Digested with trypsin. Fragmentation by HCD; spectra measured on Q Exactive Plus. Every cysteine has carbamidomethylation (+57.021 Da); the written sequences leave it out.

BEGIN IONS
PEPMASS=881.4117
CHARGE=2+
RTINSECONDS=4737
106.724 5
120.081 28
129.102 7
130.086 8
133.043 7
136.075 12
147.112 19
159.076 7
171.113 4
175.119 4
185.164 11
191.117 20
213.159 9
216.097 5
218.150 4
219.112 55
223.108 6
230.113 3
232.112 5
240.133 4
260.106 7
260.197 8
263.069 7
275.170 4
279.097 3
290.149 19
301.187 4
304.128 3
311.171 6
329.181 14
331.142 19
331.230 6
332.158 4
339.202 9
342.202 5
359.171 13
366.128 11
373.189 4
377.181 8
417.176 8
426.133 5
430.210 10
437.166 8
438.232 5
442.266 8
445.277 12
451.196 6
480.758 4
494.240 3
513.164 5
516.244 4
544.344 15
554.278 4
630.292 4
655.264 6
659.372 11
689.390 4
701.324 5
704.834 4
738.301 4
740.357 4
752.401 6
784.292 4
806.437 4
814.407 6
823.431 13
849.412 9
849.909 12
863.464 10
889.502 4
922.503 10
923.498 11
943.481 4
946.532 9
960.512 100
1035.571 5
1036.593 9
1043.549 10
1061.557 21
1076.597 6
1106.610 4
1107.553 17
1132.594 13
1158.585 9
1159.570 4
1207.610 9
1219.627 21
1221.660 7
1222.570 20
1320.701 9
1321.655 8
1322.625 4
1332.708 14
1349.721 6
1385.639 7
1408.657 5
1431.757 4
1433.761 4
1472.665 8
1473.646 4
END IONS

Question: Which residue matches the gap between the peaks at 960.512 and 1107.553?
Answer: Gap 147.041: methionine (M) with oxidation, residue mass 147.035.

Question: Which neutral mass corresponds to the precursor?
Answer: From (m/z − 1.00728) × 2 we get 1760.809 Da.

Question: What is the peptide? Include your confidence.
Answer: FAASYDM(+15.99)PGFDVNAIK (0.99)

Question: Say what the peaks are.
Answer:
- imm(F), 120.081
- y1-H2O, 129.102
- y1-NH3, 130.086
- imm(Y), 136.075
- y1, 147.112
- internal AS, 159.076
- a2, 191.117
- b2, 219.112
- internal AAS, 230.113
- y2, 260.197
- internal DM(+15.99), 263.069
- internal YD, 279.097
- b3, 290.149
- y3, 331.230
- b4-H2O, 359.171
- internal SYD, 366.128
- b4, 377.181
- internal PGFD, 417.176
- internal YDM(+15.99), 426.133
- internal ASYD, 437.166
- y4, 445.277
- y9²⁺, 480.758
- internal SYDM(+15.99), 513.164
- internal PGFDV, 516.244
- y5, 544.344
- y10²⁺, 554.278
- b6, 655.264
- y6, 659.372
- b7-H2O, 784.292
- y7, 806.437
- parent-CH4SO²⁺, 849.412
- parent-CH4SO²⁺ M+1, 849.909
- y8, 863.464
- y9-NH3, 943.481
- y9, 960.512
- y10-CH4SO, 1043.549
- y10, 1107.553
- y11, 1222.570
- y12, 1385.639
- y13, 1472.665
Probably co-isolated: VIEAGANALVAGSAVYGAK, 2+, precursor 880.98. Ions: b2 213.159, y2 218.150, y3 275.170, b3 342.202, y4 438.232, y9 823.431, y10 922.503, y12 1106.610